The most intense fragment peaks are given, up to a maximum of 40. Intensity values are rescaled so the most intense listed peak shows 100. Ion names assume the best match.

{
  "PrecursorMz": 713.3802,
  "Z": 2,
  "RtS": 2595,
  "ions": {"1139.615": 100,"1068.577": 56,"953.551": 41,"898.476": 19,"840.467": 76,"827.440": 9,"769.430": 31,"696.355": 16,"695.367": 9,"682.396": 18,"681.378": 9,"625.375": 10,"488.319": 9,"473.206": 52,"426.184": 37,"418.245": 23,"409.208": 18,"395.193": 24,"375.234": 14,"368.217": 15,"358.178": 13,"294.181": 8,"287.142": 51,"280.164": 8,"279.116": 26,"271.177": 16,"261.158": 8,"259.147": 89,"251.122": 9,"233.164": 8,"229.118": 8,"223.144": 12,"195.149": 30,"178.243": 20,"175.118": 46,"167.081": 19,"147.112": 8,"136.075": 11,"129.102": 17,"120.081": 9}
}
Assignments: y1 = 175.118, internal-DI = 229.118, a2 = 259.147, y2-NH3 = 271.177, b2 = 287.142, b3 = 358.178, y3 = 375.234, b4 = 473.206, y4 = 488.319, y5 = 625.375, y6 = 682.396, y7 = 769.430, y8 = 840.467, y9 = 953.551, y10 = 1068.577, y11 = 1139.615
Candidate: (+42.01)-MIADIASGHISIR, probability 85% or none of these, probability 15%
Chemical formula: C61H104N18O19S; Theoretical neutral mass: 1424.7446 Da; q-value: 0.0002; Protein match: 3-oxoacyl-[acyl-carrier-protein] synthase 2 (fabF, A0A2D3LI89); Position in protein: 140-152; Neutral mass: 1424.746 Da; Order not shown by the fragments: M1-I2, S11-I12

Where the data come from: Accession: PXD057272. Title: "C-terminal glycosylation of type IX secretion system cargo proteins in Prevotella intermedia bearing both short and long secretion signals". The sample was obtained from Prevotella intermedia ATCC 25611 = DSM 20706. Conditions of this sample: strain: ATCC 25611; medium: brain-heart infusion and tryptic soy broth with hemin, vitamin K and cysteine; time: 24 h growth. Proteins were digested with trypsin. The data come from Orbitrap Fusion Lumos.